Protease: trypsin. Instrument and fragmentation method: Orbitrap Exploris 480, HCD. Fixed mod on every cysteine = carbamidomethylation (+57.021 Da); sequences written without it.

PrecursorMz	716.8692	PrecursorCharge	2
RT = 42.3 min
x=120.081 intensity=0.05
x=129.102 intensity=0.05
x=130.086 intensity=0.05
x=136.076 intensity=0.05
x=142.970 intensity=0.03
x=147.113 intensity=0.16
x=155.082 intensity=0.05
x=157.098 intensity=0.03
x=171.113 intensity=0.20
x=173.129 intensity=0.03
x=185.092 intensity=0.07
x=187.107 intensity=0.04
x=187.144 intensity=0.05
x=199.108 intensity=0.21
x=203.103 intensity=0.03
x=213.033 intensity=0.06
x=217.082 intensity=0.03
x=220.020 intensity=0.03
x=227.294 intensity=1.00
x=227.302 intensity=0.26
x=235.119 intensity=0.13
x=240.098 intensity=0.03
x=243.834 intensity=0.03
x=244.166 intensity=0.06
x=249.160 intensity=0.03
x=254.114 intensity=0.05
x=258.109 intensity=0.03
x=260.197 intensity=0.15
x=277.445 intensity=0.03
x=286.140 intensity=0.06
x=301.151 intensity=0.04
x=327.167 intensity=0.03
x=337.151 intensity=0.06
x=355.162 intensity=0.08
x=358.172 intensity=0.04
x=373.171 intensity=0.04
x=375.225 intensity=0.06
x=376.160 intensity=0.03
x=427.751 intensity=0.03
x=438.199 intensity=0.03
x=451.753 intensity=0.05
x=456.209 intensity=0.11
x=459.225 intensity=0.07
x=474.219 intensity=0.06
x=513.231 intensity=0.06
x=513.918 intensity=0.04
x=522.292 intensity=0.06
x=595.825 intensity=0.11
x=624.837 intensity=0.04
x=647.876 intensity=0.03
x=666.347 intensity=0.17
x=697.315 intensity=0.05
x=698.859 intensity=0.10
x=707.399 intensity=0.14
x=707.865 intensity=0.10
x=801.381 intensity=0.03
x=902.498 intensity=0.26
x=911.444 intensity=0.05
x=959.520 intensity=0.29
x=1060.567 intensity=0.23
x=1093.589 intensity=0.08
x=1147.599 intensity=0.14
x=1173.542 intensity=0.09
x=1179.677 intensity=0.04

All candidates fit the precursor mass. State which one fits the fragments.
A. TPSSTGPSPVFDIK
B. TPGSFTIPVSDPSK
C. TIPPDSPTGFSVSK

A; TPSSTGPSPVFDIK.

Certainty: 99%
Explained peaks: 147.113 is y1 | 260.197 is y2 | 375.225 is y3 | 522.292 is y4 | 902.498 is y8 | 451.753 is y8^2 | 959.520 is y9 | 1060.567 is y10 | 1147.599 is y11 | 666.347 is y13^2 | 199.108 is b2 | 286.140 is b3 | 373.171 is b4 | 474.219 is b5 | 911.444 is b10 | 1173.542 is b12 | 129.102 is y1-H2O | 130.086 is y1-NH3 | 355.162 is b4-H2O | 456.209 is b5-H2O | 513.231 is b6-H2O | 697.315 is b8-H2O | 171.113 is a2 | 707.865 is parent-H2O^2 | 155.082 is int GP | 157.098 is int PS-CO | 185.092 is int PS | 459.225 is int PVFD | 120.081 is immonium F